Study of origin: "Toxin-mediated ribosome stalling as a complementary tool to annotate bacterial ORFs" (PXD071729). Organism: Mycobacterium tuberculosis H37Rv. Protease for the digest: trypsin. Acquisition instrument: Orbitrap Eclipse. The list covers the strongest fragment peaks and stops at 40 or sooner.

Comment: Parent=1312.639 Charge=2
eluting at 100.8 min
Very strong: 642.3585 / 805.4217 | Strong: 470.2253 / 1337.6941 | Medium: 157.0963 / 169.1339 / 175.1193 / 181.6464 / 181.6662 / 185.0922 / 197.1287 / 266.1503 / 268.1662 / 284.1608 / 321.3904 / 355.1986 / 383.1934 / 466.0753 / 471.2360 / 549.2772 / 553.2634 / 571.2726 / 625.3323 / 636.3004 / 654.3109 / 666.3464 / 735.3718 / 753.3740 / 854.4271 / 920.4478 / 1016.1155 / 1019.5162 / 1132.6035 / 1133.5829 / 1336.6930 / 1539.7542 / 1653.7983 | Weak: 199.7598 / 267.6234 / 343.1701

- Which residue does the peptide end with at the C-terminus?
  R, that is, arginine.

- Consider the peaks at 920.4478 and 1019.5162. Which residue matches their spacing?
  It works out to 99.0684, which fits valine (V) (residue mass 99.0684).

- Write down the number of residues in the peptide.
  25 amino acid residues.

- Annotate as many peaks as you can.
  175.1193 = y1, 642.3585 = y6, 805.4217 = y7, 920.4478 = y8, 1019.5162 = y9, 1132.6035 = y10, 1336.6930 = y12, 185.0922 = b2, 284.1608 = b3, 355.1986 = b4, 470.2253 = b5, 571.2726 = b6, 625.3323 = y6-NH3, 266.1503 = b3-H2O, 553.2634 = b6-H2O, 654.3109 = b7-H2O, 753.3740 = b8-H2O, 854.4271 = b9-H2O, 157.0963 = a2, 169.1339 = PV-CO internal, 197.1287 = PV internal, 268.1662 = PVA internal, 383.1934 = PVAD internal, 1337.6941 = y12 13C

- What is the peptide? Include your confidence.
  1. SPVADTTVTVDSDGFIVDYPGLAER - 0.99

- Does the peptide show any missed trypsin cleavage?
  No site was missed.

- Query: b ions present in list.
  b2, b3, b4, b5 and b6.

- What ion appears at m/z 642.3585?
  m/z: 642.3585 | Ion: y6 | Description: the last 6 residues (PGLAER), charge 1+